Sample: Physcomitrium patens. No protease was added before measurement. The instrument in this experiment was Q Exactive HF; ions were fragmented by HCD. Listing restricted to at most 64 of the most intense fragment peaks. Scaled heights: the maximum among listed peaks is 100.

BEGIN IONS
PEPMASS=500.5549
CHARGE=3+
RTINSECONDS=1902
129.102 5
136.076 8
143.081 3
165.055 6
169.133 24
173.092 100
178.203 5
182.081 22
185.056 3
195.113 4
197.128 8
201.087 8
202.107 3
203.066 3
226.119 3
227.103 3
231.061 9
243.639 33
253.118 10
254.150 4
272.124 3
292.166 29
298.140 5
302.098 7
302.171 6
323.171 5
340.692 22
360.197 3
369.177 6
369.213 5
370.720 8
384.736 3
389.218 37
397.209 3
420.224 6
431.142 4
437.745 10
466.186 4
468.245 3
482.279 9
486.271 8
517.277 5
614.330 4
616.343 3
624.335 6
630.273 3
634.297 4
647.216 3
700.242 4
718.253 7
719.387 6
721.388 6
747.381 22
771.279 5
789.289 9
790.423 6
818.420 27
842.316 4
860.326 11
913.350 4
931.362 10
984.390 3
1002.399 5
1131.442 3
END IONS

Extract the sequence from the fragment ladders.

The precursor is at m/z 500.5549, its charge is 3+, and its neutral mass is 1498.643 Da.

b ions in order from the N-terminus, measured from a proton (1.007):
b2 231.061: +230.054 = a mass that would fit D + D
b3 302.098: +71.037 = A
b4 431.142: +129.044 = E
b6 647.216: +216.074 = a mass that would fit C + L/I, or D + T, or E + S
b7 718.253: +71.037 = A
b8 789.289: +71.036 = A
b9 860.326: +71.037 = A
b10 931.362: +71.036 = A
b11 1002.399: +71.037 = A
b12 1131.442: +129.043 = E
Step from the last b ion to MH+ less water: 350.20 = a stretch that the mass alone does not identify

Sequence with mass gaps: {230.054}AE{216.074}AAAAAE{350.20}.

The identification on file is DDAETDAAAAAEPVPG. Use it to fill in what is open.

Gap 230.054 -> DD (230.054)
Gap 216.074 -> TD (216.075)
Gap 350.20 -> PVPG (350.195)
Total: 1498.642 Da calculated, 1498.643 Da from the precursor.

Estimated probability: 0.99
Peak assignments:
mz,ion
173.092,y2
369.213,y4
231.061,b2
302.098,b3
431.142,b4
647.216,b6
718.253,b7
789.289,b8
860.326,b9
931.362,b10
1002.399,b11
1131.442,b12
254.150,y3-H2O
700.242,b7-H2O
771.279,b8-H2O
842.316,b9-H2O
913.350,b10-H2O
984.390,b11-H2O
203.066,a2
272.124,AAE internal
298.140,AEP internal
369.177,AAEP internal
397.209,AEPV internal
Looks chimeric with: PPPPPPPPPPPQPVS (3+, m/z 499.94): b2 195.113, b3 292.166, y3 302.171, b4 389.218, b5 486.271, y6 624.335, y7 721.388